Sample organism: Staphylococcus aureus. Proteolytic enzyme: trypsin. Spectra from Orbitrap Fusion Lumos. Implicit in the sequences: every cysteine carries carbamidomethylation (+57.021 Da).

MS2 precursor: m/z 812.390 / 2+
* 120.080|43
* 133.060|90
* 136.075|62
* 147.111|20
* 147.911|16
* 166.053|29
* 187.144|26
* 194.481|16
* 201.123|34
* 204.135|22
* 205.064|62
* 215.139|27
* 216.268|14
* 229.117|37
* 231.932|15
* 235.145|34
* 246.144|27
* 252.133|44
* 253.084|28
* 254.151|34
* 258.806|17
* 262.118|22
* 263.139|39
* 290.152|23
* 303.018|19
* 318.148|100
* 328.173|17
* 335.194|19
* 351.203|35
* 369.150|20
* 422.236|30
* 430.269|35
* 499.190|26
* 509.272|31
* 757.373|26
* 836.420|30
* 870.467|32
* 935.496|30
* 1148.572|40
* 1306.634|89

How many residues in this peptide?
15 residues long.

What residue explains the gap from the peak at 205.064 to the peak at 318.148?
The step is 113.084; leucine or isoleucine (L/I) has residue mass 113.084 and matches it.

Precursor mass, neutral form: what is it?
1622.765 Da, calculated as (m/z − 1.00728) × 2.

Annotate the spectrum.
- 120.080: immonium F
- 136.075: immonium Y
- 147.111: y1
- 201.123: int(IS)
- 204.135: y2
- 205.064: b2
- 254.151: b3-64
- 290.152: a3
- 318.148: b3
- 351.203: y3
- 422.236: y4
- 509.272: y5
- 870.467: y8
- 1148.572: y10
- 1306.634: y12

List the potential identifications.
M(ox)GISAYDTFLSAFGK
Match confidence: 99%

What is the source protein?
2-oxoisovalerate dehydrogenase subunit alpha (TMSFP482_14410, A0A5S9C492), residues 79 to 93; it is shared, with other genes numbering 6.